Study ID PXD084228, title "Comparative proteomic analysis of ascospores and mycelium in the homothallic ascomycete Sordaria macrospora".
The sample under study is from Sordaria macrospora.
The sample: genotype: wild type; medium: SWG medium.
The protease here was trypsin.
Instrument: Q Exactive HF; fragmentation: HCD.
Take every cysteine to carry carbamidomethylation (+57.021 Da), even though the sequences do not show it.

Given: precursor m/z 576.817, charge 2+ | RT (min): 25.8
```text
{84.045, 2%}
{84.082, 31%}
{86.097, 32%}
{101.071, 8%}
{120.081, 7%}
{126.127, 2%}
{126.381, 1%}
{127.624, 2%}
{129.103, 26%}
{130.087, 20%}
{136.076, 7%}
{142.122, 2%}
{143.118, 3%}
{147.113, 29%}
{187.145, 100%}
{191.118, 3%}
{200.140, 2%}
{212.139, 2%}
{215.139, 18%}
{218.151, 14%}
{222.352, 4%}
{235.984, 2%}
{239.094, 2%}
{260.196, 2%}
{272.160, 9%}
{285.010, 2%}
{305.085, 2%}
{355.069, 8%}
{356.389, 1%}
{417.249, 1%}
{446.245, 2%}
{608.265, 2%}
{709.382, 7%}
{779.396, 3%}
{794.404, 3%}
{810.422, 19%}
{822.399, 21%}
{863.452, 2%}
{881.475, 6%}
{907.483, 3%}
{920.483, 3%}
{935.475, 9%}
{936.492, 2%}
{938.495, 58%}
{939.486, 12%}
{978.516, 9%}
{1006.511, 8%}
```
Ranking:
#1 TLGATAGVELAK and a sodium ion in place of a proton (+21.982 Da), position not fixed by the fragments | 0.90
Protein: Mitochondrial phosphate carrier protein (SMACR_04143, A0A8S8ZS97)
Species: Sordaria macrospora
Annotation:
y1 147.113
y2 218.151
y7 709.382
y8 810.422
y9 881.475
y10 938.495
b2 215.139
b3 272.160
b9 822.399
b10 935.475
b11 1006.511
y1-H2O 129.103
y1-NH3 130.087
y2-H2O 200.140
y9-H2O 863.452
y10-H2O 920.483
a2 187.145
a9 794.404
a10 907.483
imm K-NH3 84.082
imm L/I 86.097